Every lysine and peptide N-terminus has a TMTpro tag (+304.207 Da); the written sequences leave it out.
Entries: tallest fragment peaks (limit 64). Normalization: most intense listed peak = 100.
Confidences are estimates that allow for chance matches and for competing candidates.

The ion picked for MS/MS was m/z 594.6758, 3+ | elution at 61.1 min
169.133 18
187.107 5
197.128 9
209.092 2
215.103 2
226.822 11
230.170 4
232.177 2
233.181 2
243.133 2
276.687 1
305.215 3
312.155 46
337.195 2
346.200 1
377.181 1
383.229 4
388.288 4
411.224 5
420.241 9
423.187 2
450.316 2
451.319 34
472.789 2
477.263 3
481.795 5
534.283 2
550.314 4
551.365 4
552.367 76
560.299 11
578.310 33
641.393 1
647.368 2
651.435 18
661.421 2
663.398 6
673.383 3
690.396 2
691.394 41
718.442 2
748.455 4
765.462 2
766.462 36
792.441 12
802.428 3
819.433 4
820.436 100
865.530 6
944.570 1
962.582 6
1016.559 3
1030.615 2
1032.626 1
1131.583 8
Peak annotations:
- internal PV-CO, 169.133
- internal VD-CO, 187.107
- internal PV, 197.128
- internal VD, 215.103
- internal LE, 243.133
- y2^2, 276.687
- whole tag, 305.215
- internal PVD, 312.155
- internal PVDV, 411.224
- b1, 420.241
- y1, 451.319
- y6-H2O^2, 472.789
- b2, 477.263
- y6^2, 481.795
- a3, 550.314
- y2, 552.367
- b3-H2O, 560.299
- b3, 578.310
- y3, 651.435
- a4, 663.398
- b4-H2O, 673.383
- b4, 691.394
- y4-H2O, 748.455
- y4, 766.462
- a5, 792.441
- b5-H2O, 802.428
- b5, 820.436
- y5, 865.530
- y6-H2O, 944.570
- y6, 962.582
- b7, 1016.559
- b8, 1131.583
Best match: DGTLEPVDVTK
Confidence: near certain
Chemical formula: C66[13C]14H134N14[15N]4O26
Monoisotopic mass: 1781.0068 Da
Error: -0.7 ppm
Matched intensity: 89%
Bond coverage: 10 of 10
Protein: Ribonucleoside-diphosphate reductase (nrdA, Q6MLM3)
Protein positions: 15-25
Organism: Bdellovibrio bacteriovorus
Order taken from the database: none

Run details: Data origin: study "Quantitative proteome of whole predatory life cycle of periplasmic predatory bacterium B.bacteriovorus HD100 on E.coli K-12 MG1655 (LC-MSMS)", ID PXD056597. Biological source: Bdellovibrio bacteriovorus HD100. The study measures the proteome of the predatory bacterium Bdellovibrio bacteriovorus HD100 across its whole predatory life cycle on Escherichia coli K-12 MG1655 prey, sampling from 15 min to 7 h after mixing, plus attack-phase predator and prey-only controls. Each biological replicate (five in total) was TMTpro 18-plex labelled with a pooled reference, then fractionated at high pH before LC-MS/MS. Experimental condition: strain: HD100 and K-12 MG1655; material: cell pellet; genotype: wild type; medium: Ca/HEPES buffer. Digestion protease: trypsin. Tandem mass spectra were obtained on Orbitrap Fusion Lumos.